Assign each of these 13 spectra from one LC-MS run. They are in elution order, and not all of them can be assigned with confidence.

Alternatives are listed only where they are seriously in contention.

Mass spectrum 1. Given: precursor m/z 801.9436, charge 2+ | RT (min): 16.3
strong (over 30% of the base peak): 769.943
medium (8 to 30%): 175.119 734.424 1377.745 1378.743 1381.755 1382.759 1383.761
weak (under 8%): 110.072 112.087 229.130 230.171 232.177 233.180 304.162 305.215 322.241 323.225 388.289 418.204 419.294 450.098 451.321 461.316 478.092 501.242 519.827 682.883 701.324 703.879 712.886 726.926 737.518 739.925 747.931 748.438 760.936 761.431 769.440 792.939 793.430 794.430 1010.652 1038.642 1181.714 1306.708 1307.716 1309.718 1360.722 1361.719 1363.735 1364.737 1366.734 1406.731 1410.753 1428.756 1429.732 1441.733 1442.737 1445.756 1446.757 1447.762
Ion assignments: y1 (175.12), y2 (304.16), y3 (418.20), b1 (737.52), b4 (1038.64), b4++ (519.83), b7 (1428.76), y4-CH4SO (501.24), y6-CH4SO (701.32), b7-H2O (1410.75), a4 (1010.65), p-CH4SO++ (769.94), p-H2O++ (792.94), p-NH3++ (793.43), imm R-NH3 (112.09), tag ion (305.22)
Candidate: [+304.2071]-K[+304.2071]TAEM[+15.9949]NER
Match confidence: 90%
Protein match: SWI/SNF-related matrix-associated actin-dependent regulator of chromatin subfamily A member 1 (SMARCA1, P28370)
Order taken from the database: T2-E4

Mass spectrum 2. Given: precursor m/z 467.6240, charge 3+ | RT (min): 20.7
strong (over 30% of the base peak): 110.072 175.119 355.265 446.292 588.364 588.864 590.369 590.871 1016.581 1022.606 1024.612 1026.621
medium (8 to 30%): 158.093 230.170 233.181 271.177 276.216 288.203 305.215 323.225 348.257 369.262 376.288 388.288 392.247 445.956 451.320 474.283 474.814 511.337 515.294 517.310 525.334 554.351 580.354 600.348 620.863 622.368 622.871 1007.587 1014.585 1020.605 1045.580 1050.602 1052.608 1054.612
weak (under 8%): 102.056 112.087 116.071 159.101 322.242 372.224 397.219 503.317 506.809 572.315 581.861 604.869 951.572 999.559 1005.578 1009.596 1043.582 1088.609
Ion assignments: y1 (175.12), y2 (288.20), y5 (517.31), b1++ (369.26), b4++ (506.81), y1-NH3 (158.09), y2-NH3 (271.18), y3-NH3 (372.22), y6-CH4SO (600.35), b6-H2O++ (604.87), p-CH4SO+++ (446.29), imm R-NH3 (112.09), tag ion (305.22)
Candidate: [+304.2071]-K[+304.2071]M[+15.9949]AGTIR
Match confidence: 90%
Protein match: Non-structural protein 1 (NS1, A0A6G5ZUG2)
Order taken from the database: A3-G4

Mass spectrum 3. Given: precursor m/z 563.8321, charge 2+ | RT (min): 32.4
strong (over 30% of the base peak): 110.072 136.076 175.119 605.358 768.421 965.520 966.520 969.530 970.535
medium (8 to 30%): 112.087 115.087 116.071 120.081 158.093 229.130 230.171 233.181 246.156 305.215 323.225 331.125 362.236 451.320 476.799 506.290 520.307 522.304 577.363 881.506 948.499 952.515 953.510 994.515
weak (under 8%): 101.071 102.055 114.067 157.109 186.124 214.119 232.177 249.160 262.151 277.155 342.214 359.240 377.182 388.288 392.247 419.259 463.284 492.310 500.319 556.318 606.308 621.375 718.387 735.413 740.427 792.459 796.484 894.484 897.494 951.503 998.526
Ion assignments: y1 (175.12), y2 (246.16), y3 (359.24), y4 (522.30), y5 (621.38), y6 (735.41), b1 (392.25), b2 (506.29), b3 (605.36), b4 (768.42), b5 (881.51), y1-H2O (157.11), y1-NH3 (158.09), y2-NH3 (229.13), y3-NH3 (342.21), y6-NH3 (718.39), a3 (577.36), a4 (740.43), internal NVY (377.18), imm R-NH3 (112.09), imm Y (136.08), tag ion (305.22)
Candidate: [+304.2071]-SNVYLAR
Match confidence: 99%
Protein match: Histone-lysine N-methyltransferase 2C (KMT2C, Q8NEZ4)
Order taken from the database: none

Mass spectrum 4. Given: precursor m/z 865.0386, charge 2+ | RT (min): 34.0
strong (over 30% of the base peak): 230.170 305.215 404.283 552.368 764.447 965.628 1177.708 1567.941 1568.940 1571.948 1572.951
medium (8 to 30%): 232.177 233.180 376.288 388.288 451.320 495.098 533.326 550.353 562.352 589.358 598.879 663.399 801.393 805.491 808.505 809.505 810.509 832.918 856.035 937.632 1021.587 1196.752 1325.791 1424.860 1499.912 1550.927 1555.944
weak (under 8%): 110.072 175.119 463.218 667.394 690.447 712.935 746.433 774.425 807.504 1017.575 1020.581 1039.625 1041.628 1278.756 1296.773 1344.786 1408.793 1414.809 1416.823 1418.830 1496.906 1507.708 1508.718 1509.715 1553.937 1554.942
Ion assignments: y1 (451.32), y2 (552.37), y3 (667.39), y4 (764.45), y5 (1196.75), y5++ (598.88), y6 (1325.79), y6++ (663.40), b1 (404.28), b2 (533.33), b3 (965.63), b5 (1177.71), b5++ (589.36), b6 (1278.76), y4-H2O (746.43), a1 (376.29), a3 (937.63), p-H2O++ (856.04), internal EK[+304.2071] (562.35), tag ion (305.22)
Candidate: [+304.2071]-VEK[+304.2071]PDTK[+304.2071]
Match confidence: 99%
Protein match: Large ribosomal subunit protein eL6 (RPL6, Q02878)
Order taken from the database: none

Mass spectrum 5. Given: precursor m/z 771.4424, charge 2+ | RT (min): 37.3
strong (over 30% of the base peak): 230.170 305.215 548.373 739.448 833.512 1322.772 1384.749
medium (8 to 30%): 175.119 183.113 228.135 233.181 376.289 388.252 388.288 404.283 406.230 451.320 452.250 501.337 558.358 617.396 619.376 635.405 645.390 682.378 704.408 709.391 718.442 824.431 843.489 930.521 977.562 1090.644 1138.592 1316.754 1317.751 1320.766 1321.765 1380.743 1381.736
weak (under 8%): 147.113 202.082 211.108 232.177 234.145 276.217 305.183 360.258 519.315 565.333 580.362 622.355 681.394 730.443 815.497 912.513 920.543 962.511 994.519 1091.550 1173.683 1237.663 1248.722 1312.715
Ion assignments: y1 (451.32), y2 (580.36), y4 (824.43), y7 (1138.59), b1 (404.28), b3 (619.38), b4 (718.44), b6 (962.51), b7 (1091.55), a1 (376.29), tag ion (305.22)
Candidate: [+304.2071]-VTNVDEEK[+304.2071]
Match confidence: 85%
Alternative assignments: [+304.2071]-M[+15.9949]LGSPTSPK[+304.2071] (confidence 5%)
Protein match: Protein RRP5 homolog (PDCD11, Q14690)
Order taken from the database: T2-N3, D5-E6

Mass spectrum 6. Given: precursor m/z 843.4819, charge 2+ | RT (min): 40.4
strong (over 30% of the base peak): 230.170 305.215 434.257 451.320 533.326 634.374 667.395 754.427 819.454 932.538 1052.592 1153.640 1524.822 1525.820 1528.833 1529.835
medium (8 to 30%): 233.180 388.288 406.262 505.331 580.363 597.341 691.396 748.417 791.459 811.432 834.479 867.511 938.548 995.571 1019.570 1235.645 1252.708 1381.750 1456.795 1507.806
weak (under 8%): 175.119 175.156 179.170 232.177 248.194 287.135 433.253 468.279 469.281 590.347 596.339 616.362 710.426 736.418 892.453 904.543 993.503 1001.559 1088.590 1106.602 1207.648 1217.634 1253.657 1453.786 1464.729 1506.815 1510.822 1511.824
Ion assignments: y1 (451.32), y2 (580.36), y3 (667.40), y4 (754.43), y5 (867.51), y6 (938.55), y7 (995.57), y8 (1052.59), y9 (1153.64), y10 (1252.71), b1 (434.26), b2 (533.33), b3 (634.37), b4 (691.40), b5 (748.42), b6 (819.45), b7 (932.54), b8 (1019.57), b9 (1106.60), b10 (1235.65), y4-H2O (736.42), b3-H2O (616.36), b8-H2O (1001.56), b9-H2O (1088.59), b10-H2O (1217.63), a1 (406.26), a2 (505.33), a6 (791.46), a7 (904.54), a10 (1207.65), p-H2O++ (834.48), internal TGGA (287.14), tag ion (305.22)
Candidate: [+304.2071]-EVTGGAISSEK[+304.2071]
Match confidence: 99%
Protein match: Conserved oligomeric Golgi complex subunit 2 (COG2, Q14746)
Order taken from the database: none

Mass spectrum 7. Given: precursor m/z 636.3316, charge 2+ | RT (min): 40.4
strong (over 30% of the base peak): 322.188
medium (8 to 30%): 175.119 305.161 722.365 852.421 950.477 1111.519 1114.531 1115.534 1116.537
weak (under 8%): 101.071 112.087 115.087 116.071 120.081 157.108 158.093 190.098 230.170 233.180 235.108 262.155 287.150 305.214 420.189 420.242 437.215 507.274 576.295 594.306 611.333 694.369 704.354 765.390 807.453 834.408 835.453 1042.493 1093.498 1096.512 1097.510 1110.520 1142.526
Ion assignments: y1 (175.12), y2 (322.19), y3 (437.22), y6 (765.39), y7 (852.42), b1 (420.24), b2 (507.27), b3 (594.31), b4 (722.37), b5 (835.45), b6 (950.48), y1-H2O (157.11), y1-NH3 (158.09), y2-NH3 (305.16), y3-NH3 (420.19), y7-H2O (834.41), b3-H2O (576.30), b4-H2O (704.35), a4 (694.37), a5 (807.45), imm Q (101.07), imm R-NH3 (112.09), imm F (120.08), tag ion (305.21)
Candidate: [+304.2071]-DSSQLDFR
Match confidence: 99%
Protein match: RNA-binding protein 6 (RBM6, P78332)
Order taken from the database: none

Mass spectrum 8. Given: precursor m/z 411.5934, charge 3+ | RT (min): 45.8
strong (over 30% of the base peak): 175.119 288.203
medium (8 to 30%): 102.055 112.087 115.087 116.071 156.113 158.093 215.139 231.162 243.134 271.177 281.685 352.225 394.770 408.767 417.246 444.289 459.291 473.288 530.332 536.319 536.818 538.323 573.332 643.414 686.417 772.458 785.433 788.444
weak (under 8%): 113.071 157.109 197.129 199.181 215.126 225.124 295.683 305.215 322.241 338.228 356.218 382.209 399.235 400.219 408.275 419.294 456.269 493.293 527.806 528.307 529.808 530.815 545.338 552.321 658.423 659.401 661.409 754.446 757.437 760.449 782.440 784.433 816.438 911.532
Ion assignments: y1 (175.12), y2 (288.20), y3 (417.25), y4 (530.33), y5 (643.41), y6 (772.46), b1++ (231.16), b2++ (295.68), b3++ (352.23), b4++ (408.77), b5++ (473.29), y1-H2O (157.11), y1-NH3 (158.09), y2-NH3 (271.18), y3-H2O (399.24), y3-NH3 (400.22), y6-H2O (754.45), b2-NH3 (573.33), b3-NH3 (686.42), internal EL-CO (215.14), internal EL-H2O (225.12), internal EL (243.13), internal ELL (356.22), imm E (102.06), imm R-NH3 (112.09), tag ion (305.22)
Candidate: [+304.2071]-RELLELR
Match confidence: 80%
Alternative assignments: [+304.2071]-RELIELR (confidence 20%)

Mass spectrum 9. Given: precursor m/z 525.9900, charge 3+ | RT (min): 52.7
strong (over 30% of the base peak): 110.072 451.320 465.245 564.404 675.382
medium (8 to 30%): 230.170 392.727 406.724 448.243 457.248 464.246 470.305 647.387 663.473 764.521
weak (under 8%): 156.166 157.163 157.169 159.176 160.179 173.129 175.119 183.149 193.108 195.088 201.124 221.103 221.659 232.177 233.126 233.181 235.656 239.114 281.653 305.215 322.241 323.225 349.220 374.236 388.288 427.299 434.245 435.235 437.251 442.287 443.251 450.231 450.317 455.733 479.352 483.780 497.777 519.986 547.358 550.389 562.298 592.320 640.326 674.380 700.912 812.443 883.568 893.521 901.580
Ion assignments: y1 (451.32), y2 (564.40), y3 (663.47), y4 (764.52), y5 (901.58), b1 (465.25), b2 (562.30), b3 (675.38), b4 (812.44), b4++ (406.72), b5++ (457.25), y5-H2O (883.57), y5-H2O++ (442.29), y7-H2O++ (547.36), b5-H2O++ (448.24), b6-H2O++ (497.78), a1 (437.25), a3 (647.39), p-H2O+++ (519.99), internal TV-CO (173.13), internal TV (201.12), internal HT-H2O (221.10), internal HT (239.11), imm H (110.07), tag ion (305.22)
Candidate: [+304.2071]-C[+57.0215]PLHTVLK[+304.2071]
Match confidence: 99%
Order taken from the database: none

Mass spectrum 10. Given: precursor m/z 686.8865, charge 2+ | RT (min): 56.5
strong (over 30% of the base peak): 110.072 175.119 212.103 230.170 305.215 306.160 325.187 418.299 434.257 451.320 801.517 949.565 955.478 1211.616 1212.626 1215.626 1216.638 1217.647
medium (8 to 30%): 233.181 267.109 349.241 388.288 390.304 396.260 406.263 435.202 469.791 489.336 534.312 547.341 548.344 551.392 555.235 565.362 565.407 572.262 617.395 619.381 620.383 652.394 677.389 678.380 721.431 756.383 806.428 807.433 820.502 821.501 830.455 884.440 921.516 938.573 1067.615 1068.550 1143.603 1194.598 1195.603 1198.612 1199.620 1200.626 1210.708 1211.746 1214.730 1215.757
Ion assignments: y1 (175.12), y2 (306.16), y3 (435.20), y4 (572.26), y6 (756.38), y7 (884.44), y8 (955.48), b1 (418.30), b2 (489.34), b3 (617.40), b5 (801.52), b6 (938.57), b6++ (469.79), b7 (1067.62), b7++ (534.31), y4-NH3 (555.24), a1 (390.30), p-NH3++ (678.38), imm H (110.07), tag ion (305.22)
Candidate: [+304.2071]-LAQALHEMR
Match confidence: 99%
Protein match: Lamin-B1 (LMNB1, P20700)
Order taken from the database: A4-L5

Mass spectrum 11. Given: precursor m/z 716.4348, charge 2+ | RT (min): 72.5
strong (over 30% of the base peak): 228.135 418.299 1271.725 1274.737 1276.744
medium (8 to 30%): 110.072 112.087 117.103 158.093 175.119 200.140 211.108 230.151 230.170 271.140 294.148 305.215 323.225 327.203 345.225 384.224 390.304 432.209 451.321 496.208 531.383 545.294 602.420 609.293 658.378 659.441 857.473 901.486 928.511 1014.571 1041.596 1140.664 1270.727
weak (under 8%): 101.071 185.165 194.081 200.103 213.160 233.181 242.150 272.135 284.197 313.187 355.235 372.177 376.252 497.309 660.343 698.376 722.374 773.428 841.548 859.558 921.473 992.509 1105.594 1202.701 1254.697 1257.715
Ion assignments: y1 (175.12), y6 (660.34), y7 (773.43), y8 (901.49), y9 (1014.57), b1 (418.30), b2 (531.38), b3 (659.44), b5 (859.56), y1-NH3 (158.09), y2-NH3 (272.14), b5-H2O (841.55), a1 (390.30), internal IQL (355.24), imm Q (101.07), imm R-NH3 (112.09), tag ion (305.22)
Candidate: [+304.2071]-LIQLSVANNR
Match confidence: 99%
Protein match: Centrosomal protein of 97 kDa (CEP97, Q8IW35)
Order taken from the database: V6-N9

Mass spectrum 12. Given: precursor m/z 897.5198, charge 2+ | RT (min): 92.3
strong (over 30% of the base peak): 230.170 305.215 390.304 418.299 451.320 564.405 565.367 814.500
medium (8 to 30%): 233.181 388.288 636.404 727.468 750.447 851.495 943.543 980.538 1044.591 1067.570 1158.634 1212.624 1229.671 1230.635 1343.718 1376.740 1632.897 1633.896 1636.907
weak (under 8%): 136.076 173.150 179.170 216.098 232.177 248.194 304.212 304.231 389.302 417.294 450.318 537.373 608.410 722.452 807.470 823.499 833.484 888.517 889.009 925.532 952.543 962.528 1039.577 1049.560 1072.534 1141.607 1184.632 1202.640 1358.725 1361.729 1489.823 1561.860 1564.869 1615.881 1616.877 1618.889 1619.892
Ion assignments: y1 (451.32), y2 (564.41), y3 (727.47), y4 (814.50), y5 (943.54), y6 (1044.59), y7 (1158.63), y8 (1229.67), y9 (1376.74), b1 (418.30), b2 (565.37), b3 (636.40), b4 (750.45), b5 (851.50), b6 (980.54), b7 (1067.57), b8 (1230.64), b9 (1343.72), y5-H2O (925.53), y7-NH3 (1141.61), y9-H2O (1358.73), b5-H2O (833.48), b6-H2O (962.53), b7-H2O (1049.56), b8-H2O (1212.62), a1 (390.30), a2 (537.37), a3 (608.41), a4 (722.45), a5 (823.50), a6 (952.54), a7 (1039.58), a8 (1202.64), p-H2O++ (888.52), p-NH3++ (889.01), internal NT (216.10), imm Y (136.08), tag ion (305.22)
Candidate: [+304.2071]-IFANTESYLK[+304.2071]
Match confidence: 99%
Protein match: Nuclear cap-binding protein subunit 1 (NCBP1, Q09161)
Order taken from the database: none

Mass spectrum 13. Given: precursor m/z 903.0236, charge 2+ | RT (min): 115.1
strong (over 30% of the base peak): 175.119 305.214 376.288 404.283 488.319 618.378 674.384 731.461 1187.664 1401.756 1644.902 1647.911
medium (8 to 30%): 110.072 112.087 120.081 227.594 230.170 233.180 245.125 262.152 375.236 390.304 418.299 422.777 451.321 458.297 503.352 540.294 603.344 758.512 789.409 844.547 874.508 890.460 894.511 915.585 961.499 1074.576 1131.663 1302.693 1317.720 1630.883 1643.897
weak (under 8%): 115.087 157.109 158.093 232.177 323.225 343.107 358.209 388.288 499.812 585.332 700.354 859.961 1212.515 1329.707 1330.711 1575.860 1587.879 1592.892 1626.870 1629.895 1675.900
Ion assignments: y1 (175.12), y2 (262.15), y3 (375.24), y4 (488.32), y5 (603.34), y6 (674.38), y7 (789.41), y8 (890.46), y9 (961.50), y10 (1074.58), y11 (1187.66), y12 (1302.69), y13 (1401.76), b1 (404.28), b2 (503.35), b3 (618.38), b4 (731.46), b5 (844.55), b6 (915.59), b8 (1131.66), b10 (1317.72), y1-H2O (157.11), y1-NH3 (158.09), y2-NH3 (245.13), y3-NH3 (358.21), y5-H2O (585.33), a1 (376.29), p-NH3++ (894.51), imm R-NH3 (112.09), tag ion (305.21)
Candidate: [+304.2071]-VVDLLATDADIISR
Match confidence: 99%
Protein match: Adenylosuccinate synthetase isozyme 1 (ADSS1, Q8N142)
Order taken from the database: none

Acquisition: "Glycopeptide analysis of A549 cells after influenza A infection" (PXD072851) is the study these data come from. Sample details: organism: Homo sapiens; influenza A virus; strain: A549; material: cells; fraction: F14. Cleavage enzyme: trypsin. MS/MS fragmentation: HCD.